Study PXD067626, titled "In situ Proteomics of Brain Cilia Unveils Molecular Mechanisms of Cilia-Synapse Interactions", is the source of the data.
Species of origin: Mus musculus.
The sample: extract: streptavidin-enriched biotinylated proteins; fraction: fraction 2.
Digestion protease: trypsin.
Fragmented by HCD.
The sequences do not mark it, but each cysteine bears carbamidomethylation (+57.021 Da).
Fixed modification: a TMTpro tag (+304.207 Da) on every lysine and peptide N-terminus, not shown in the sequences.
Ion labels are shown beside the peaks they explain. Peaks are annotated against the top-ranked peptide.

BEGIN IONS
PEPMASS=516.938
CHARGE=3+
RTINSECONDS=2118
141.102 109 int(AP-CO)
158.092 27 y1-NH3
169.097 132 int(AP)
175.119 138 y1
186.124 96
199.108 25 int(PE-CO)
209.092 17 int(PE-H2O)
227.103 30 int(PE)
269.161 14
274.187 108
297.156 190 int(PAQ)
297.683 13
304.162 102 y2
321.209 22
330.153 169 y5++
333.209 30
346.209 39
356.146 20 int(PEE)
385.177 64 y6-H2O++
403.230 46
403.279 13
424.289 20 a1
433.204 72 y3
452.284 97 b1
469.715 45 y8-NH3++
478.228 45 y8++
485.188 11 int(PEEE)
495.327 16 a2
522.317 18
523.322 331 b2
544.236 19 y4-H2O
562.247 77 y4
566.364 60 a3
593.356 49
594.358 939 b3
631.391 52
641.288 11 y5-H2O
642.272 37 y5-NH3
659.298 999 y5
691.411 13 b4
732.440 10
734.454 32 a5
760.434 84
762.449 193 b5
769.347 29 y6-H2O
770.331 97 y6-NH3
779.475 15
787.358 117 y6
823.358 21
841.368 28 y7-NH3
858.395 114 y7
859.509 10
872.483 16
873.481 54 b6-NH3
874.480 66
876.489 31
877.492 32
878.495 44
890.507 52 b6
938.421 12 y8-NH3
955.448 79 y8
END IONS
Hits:
  FAAPAQPEEER [0.99]
Mods: only the fixed ones; Formula: C62[13C]7H106N16[15N]2O22; Theoretical neutral mass: 1547.7905 Da; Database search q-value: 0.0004; Protein's organism: Mus musculus; Precursor neutral mass: 1547.792 Da